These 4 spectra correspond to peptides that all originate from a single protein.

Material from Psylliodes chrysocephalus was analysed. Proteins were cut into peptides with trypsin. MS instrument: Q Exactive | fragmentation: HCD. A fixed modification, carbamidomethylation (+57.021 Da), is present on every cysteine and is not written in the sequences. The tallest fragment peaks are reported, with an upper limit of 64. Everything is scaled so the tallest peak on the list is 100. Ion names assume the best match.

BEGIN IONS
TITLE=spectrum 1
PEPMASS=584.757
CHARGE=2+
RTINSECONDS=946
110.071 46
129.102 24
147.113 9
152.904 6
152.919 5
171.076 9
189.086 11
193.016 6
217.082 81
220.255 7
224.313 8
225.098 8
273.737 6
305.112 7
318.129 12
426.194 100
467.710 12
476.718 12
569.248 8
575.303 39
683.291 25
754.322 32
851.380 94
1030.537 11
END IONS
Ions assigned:
| m/z | ion |
|---|---|
| 569.25 | y4 |
| 683.29 | y5 |
| 754.32 | y6 |
| 851.38 | y7 |
| 426.19 | y7^2 |
| 476.72 | y8^2 |
| 217.08 | b2 |
| 318.13 | b3 |
| 467.71 | y8-H2O^2 |
| 189.09 | a2 |
Leading candidate: TDTPANCYAR [0.99]

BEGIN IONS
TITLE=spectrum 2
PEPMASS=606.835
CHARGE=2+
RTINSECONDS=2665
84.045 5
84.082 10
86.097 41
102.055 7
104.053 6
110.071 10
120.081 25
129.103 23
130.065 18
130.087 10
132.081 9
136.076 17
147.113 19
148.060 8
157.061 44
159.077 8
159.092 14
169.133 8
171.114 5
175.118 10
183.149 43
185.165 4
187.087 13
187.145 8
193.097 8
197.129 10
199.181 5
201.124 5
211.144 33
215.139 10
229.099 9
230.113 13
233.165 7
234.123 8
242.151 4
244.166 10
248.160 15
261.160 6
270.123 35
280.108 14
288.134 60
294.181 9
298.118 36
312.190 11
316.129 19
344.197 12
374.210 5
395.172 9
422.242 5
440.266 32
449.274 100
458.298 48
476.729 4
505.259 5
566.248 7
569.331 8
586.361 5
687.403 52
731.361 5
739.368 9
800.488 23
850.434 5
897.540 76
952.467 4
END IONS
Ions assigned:
| m/z | ion |
|---|---|
| 147.11 | y1 |
| 248.16 | y2 |
| 458.30 | y4 |
| 586.36 | y5 |
| 687.40 | y6 |
| 800.49 | y7 |
| 897.54 | y8 |
| 449.27 | y8^2 |
| 316.13 | b2 |
| 129.10 | y1-H2O |
| 130.09 | y1-NH3 |
| 569.33 | y5-NH3 |
| 440.27 | y8-H2O^2 |
| 298.12 | b2-H2O |
| 395.17 | b3-H2O |
| 102.06 | a1 |
| 288.13 | a2 |
| 183.15 | PL-CO internal |
| 187.15 | LT-CO internal |
| 197.13 | LT-H2O internal |
| 211.14 | PL internal |
| 215.14 | LT internal |
| 230.11 | TQ internal |
| 294.18 | PLT-H2O internal |
| 312.19 | PLT internal |
| 84.05 | imm(E-H2O) |
| 84.08 | imm(K-NH3) |
| 86.10 | imm(L/I) |
| 159.09 | imm(W) |
Leading candidate: EWPLTQPITK [0.99]

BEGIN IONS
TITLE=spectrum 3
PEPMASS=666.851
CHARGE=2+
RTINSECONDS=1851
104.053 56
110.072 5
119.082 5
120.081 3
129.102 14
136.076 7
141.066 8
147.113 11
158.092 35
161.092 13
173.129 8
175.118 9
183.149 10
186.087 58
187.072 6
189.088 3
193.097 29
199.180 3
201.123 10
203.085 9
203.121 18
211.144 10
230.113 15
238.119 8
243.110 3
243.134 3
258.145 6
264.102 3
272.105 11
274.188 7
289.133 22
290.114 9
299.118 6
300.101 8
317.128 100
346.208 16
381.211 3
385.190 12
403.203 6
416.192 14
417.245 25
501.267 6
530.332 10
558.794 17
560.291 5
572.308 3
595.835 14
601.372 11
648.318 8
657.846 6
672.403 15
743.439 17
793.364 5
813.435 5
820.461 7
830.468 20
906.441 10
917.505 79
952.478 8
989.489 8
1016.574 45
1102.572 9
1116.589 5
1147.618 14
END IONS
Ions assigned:
| m/z | ion |
|---|---|
| 147.11 | y1 |
| 346.21 | y3 |
| 417.25 | y4 |
| 530.33 | y5 |
| 601.37 | y6 |
| 672.40 | y7 |
| 743.44 | y8 |
| 830.47 | y9 |
| 917.51 | y10 |
| 1016.57 | y11 |
| 1147.62 | y12 |
| 186.09 | b2 |
| 317.13 | b3 |
| 416.19 | b4 |
| 129.10 | y1-H2O |
| 258.15 | y2-NH3 |
| 299.12 | b3-H2O |
| 300.10 | b3-NH3 |
| 158.09 | a2 |
| 289.13 | a3 |
| 657.85 | parent-H2O^2 |
| 203.09 | AM internal |
| 230.11 | SAA internal |
| 104.05 | imm(M) |
Leading candidate: NAMVSSAAALAAQK [0.99]

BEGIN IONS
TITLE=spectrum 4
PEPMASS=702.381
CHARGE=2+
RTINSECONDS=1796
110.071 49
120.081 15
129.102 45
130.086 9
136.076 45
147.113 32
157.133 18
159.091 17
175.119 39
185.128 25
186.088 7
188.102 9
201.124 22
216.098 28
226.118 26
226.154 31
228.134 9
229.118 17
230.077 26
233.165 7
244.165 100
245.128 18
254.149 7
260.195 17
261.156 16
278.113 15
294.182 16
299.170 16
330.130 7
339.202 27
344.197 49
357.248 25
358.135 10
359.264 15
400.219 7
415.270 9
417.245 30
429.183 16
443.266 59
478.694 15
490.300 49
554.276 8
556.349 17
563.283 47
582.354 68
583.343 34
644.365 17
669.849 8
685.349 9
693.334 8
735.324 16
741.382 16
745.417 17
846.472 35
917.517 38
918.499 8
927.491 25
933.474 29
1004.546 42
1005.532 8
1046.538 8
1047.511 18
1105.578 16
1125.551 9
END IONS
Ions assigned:
| m/z | ion |
|---|---|
| 147.11 | y1 |
| 244.17 | y2 |
| 357.25 | y3 |
| 582.35 | y5 |
| 745.42 | y6 |
| 846.47 | y7 |
| 917.52 | y8 |
| 1004.55 | y9 |
| 1105.58 | y10 |
| 185.13 | b2 |
| 299.17 | b3 |
| 400.22 | b4 |
| 1047.51 | b10 |
| 129.10 | y1-H2O |
| 130.09 | y1-NH3 |
| 226.15 | y2-H2O |
| 157.13 | a2 |
| 339.20 | PQI internal |
| 136.08 | imm(Y) |
Leading candidate: LANTSATYPQIPK [0.99]

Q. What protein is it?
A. Indole-3-acetaldehyde oxidase (PSYICH_LOCUS2280, A0A9P0CKE7).

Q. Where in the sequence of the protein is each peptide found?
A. EWPLTQPITK (520-529), NAMVSSAAALAAQK (761-774), TDTPANCYAR (857-866), LANTSATYPQIPK (897-909).

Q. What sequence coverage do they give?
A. The protein has 1249 residues and they cover 47 of them (4%).